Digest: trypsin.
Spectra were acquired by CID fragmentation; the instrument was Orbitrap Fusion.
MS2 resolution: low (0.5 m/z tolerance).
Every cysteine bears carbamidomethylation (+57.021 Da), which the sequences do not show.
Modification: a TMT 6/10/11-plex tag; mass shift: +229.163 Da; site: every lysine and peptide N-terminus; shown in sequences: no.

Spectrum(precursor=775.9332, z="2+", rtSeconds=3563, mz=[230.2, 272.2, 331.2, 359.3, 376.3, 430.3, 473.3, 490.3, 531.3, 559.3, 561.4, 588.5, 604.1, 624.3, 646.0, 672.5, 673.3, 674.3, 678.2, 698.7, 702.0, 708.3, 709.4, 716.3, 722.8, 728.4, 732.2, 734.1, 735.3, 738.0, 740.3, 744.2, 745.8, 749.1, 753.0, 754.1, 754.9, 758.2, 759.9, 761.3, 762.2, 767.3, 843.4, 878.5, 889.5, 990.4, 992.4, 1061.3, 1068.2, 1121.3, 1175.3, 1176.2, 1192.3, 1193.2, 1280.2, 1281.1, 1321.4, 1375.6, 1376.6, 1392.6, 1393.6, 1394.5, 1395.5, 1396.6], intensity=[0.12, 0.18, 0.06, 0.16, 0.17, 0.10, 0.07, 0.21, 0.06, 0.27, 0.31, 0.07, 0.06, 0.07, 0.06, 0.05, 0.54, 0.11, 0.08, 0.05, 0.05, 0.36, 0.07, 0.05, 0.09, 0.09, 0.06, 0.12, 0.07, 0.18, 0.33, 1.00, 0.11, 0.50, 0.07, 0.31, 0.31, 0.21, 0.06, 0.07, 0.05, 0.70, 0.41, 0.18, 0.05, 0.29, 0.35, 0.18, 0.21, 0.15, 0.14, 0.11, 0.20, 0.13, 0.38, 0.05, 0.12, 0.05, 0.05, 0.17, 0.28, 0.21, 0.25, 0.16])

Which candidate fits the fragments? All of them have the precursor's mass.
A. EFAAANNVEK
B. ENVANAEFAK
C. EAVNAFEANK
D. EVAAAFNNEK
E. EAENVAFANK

Final answer: E, EAENVAFANK. The b and y ions that match come to 5 for A, 6 for B, 10 for C, 4 for D and 16 for E.

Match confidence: 99%
Fragment annotation:
331.2,a1
359.3,b1
376.3,y1
430.3,b2
473.3,y2-NH3
490.3,y2
531.3,a3
559.3,b3
561.4,y3
673.3,b4
674.3,b4 M+1
708.3,y4
709.4,y4 M+1
767.3,precursor-H2O²⁺
843.4,b6
878.5,y6
990.4,b7
992.4,y7
1061.3,b8
1121.3,y8